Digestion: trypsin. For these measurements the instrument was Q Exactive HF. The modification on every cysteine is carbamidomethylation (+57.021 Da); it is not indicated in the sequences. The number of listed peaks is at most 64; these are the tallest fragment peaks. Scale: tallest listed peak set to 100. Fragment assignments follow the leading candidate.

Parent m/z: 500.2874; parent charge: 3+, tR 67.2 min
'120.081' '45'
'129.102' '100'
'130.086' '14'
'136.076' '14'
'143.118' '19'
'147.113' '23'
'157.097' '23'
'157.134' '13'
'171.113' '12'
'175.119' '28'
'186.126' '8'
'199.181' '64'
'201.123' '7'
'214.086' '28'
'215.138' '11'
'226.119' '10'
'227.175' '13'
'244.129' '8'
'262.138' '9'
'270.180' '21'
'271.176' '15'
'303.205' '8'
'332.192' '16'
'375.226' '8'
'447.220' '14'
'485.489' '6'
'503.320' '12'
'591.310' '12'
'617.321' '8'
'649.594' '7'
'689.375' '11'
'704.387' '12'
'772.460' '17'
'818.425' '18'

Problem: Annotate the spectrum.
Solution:
147.113 → y1
262.138 → y2
375.226 → y3
503.320 → y4
689.375 → y6
818.425 → y7
157.097 → b2
270.180 → b3
130.086 → y1-NH3
244.129 → y2-H2O
129.102 → a2

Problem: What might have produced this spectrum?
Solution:
* GVLIAGGIEADKLDK (near certain)